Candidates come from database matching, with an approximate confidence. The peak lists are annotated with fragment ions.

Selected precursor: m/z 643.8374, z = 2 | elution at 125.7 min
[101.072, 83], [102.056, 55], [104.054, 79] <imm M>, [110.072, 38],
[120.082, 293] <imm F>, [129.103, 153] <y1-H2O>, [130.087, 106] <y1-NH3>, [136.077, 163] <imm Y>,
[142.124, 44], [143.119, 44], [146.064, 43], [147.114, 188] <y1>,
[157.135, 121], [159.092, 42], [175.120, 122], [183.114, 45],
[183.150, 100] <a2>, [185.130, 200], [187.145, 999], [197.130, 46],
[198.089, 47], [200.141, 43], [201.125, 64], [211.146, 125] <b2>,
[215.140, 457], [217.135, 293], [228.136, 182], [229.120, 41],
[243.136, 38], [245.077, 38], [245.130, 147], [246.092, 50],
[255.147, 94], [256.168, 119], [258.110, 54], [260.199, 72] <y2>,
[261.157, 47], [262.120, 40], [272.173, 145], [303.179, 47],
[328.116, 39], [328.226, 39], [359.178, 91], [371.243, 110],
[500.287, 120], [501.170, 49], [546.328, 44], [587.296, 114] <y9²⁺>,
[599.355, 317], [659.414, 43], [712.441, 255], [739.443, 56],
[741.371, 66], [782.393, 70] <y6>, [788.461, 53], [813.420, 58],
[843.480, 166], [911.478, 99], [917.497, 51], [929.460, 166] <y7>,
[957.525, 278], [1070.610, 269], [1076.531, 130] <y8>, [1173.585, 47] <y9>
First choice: IPFFNNMYLK (confidence 99%)
Modified residues: none; Chemical formula: C63H91N13O14S; Calculated monoisotopic mass: 1285.6529 Da; Precursor error: +5.7 ppm; Bonds covered: 6 of 9; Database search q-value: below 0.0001; Species: Candida albicans; Observed mass: 1285.660 Da; Residues the ladder does not order: N5-Y8
Looks chimeric with: TILNMIVEVPR, charge 2, m/z 642.87; its peaks: y1 (175.120) | b2 (215.140) | y2 (272.173) | b3 (328.226) | y3 (371.243) | y4 (500.287) | y5 (599.355) | y6 (712.441) | y7 (843.480) | y8 (957.525) | y9 (1070.610)

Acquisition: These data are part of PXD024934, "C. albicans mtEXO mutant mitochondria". Organism(s): Candida albicans. Recorded for this sample: material: isolated mitochondria; extract: FASP trypsin digest. The enzyme used for digestion was trypsin. MS/MS on LTQ Orbitrap Elite, fragmentation by HCD.